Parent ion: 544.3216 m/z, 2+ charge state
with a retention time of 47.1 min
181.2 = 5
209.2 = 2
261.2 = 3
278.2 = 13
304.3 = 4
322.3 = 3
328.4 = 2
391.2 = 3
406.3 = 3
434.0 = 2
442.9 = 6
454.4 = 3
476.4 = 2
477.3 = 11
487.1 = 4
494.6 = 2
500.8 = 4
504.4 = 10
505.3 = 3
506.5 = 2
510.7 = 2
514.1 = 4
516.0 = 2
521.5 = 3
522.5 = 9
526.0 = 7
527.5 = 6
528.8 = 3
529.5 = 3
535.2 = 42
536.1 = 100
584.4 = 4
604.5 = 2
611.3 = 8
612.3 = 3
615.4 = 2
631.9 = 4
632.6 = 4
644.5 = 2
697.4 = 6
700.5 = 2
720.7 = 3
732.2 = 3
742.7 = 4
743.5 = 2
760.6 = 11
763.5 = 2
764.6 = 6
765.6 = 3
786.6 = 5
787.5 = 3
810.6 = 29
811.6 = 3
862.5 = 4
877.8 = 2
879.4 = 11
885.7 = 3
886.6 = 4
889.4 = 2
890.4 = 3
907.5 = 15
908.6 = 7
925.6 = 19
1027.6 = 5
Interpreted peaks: 181.2 (y1); 328.4 (y2); 584.4 (y4); 697.4 (y5); 810.6 (y6); 925.6 (y7); 278.2 (b2); 391.2 (b3); 504.4 (b4); 632.6 (b5); 760.6 (b6); 907.5 (b7); 261.2 (b2-NH3); 615.4 (b5-NH3); 889.4 (b7-H2O); 890.4 (b7-NH3); 535.2 (prec-H2O^2); 505.3 (b4 M+1); 811.6 (y6 M+1)
Candidate: R(+6.02)DLLQQFR(+6.02), 99%
Mods: a heavy SILAC label on R1 and a heavy SILAC label on R8; Chemical formula: C35[13C]12H78N16O13; Theoretical neutral mass: 1086.6337 Da; Explained intensity: 40%; Measured neutral mass: 1086.629 Da

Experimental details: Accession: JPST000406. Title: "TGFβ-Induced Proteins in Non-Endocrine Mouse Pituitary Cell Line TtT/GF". The sample was sourced from Mus musculus. The sample: strain: TtT/GF; material: cultured cells; silac mix: vehicle (light) and TGFβ (heavy); fraction: fraction 22. Digested with trypsin. These spectra were measured on LTQ Orbitrap. Fragments were measured at unit resolution, so match them within 0.5 m/z.